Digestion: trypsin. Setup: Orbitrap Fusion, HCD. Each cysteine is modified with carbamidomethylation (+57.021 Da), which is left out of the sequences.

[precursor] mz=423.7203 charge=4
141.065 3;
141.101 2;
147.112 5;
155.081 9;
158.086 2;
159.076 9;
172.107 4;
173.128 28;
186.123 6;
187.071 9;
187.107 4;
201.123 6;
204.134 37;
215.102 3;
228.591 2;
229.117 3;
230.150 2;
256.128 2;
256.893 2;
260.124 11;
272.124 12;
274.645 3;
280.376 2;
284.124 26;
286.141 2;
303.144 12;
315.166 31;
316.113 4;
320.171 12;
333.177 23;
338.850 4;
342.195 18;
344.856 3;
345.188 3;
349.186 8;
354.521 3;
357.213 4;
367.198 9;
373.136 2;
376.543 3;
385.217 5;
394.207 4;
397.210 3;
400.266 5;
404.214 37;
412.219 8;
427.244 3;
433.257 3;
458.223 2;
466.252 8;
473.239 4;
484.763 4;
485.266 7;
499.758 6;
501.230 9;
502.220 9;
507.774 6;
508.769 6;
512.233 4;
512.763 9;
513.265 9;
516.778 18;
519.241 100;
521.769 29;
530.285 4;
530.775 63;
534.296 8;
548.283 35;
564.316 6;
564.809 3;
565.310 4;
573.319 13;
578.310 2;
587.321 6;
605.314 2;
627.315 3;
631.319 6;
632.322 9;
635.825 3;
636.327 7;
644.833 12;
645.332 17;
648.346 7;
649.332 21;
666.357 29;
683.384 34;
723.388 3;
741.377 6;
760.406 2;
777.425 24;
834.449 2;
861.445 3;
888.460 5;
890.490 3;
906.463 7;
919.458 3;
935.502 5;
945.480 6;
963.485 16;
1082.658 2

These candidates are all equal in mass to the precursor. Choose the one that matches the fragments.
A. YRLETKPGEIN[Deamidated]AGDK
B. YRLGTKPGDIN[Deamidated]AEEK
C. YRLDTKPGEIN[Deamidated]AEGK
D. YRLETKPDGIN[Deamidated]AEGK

It is C, YRLDTKPGEIN[Deamidated]AEGK.

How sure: very strong
Identified fragments: 147.112 [y1], 204.134 [y2], 333.177 [y3], 404.214 [y4], 519.241 [y5], 260.124 [y5^2], 632.322 [y6], 458.223 [y9^2], 320.171 [b2], 433.257 [b3], 548.283 [b4], 274.645 [b4^2], 649.332 [b5], 777.425 [b6], 466.252 [b8^2], 530.775 [b9^2], 587.321 [b10^2], 644.833 [b11^2], 186.123 [y2-H2O], 187.107 [y2-NH3], 315.166 [y3-H2O], 158.086 [y3-H2O^2], 501.230 [y5-H2O], 502.220 [y5-NH3], 513.265 [y10-H2O^2], 303.144 [b2-NH3], 631.319 [b5-H2O], 760.406 [b6-NH3], 521.769 [b9-H2O^2], 578.310 [b10-H2O^2], 635.825 [b11-H2O^2], 155.081 [int. PG], 159.076 [int. GE-CO], 187.071 [int. GE], 201.123 [int. LD-CO], 229.117 [int. LD], 230.150 [int. TK], 284.124 [int. PGE], 316.113 [int. N[Deamidated]AE], 373.136 [int. N[Deamidated]AEG], 385.217 [int. RLD], 397.210 [int. PGEI], 412.219 [int. KPGE], 512.233 [int. PGEIN[Deamidated]], 645.332 [b11^2+i]